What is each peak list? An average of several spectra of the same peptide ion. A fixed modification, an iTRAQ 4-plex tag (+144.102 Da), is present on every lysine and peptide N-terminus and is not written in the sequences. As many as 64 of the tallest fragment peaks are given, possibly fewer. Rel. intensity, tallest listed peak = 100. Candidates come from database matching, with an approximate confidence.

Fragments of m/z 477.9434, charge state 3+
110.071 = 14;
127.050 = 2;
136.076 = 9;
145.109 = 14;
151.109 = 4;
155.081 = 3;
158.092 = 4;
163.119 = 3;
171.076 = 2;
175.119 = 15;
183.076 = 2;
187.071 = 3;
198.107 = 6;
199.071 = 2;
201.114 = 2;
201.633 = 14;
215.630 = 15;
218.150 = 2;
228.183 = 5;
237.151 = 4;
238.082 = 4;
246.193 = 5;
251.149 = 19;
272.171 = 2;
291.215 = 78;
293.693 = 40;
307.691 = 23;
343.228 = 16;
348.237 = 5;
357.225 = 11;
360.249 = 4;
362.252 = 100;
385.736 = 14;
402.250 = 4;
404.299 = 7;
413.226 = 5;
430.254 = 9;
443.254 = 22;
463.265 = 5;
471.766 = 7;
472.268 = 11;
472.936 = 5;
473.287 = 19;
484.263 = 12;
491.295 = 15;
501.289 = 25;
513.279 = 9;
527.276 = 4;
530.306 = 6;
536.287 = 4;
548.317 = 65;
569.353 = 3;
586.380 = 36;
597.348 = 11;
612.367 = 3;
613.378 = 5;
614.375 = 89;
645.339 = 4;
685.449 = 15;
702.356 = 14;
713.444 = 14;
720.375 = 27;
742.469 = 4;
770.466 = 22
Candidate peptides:
1. REALVGNGEAK | almost certain
Modifications: only the fixed ones | Share of listed intensity explained: 71% | Cleavages seen: 10 of 10
Peak assignments: 291.215 y1, 362.252 y2, 491.295 y3, 548.317 y4, 151.109 b1(2+), 430.254 b2, 215.630 b2(2+), 501.289 b3, 251.149 b3(2+), 614.375 b4, 307.691 b4(2+), 713.444 b5, 357.225 b5(2+), 770.466 b6, 385.736 b6(2+), 473.287 y3-H2O, 530.306 y4-H2O, 645.339 y5-NH3, 702.356 y6-NH3, 413.226 b2-NH3, 484.263 b3-NH3, 597.348 b4-NH3, 527.276 b9-NH3(2+), 586.380 a4, 685.449 a5, 742.469 a6, 472.268 precursor-NH3(3+), 187.071 int. GE, 145.109 intact tag

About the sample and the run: The sample was sourced from Plasmodium falciparum. Ions fragmented via HCD.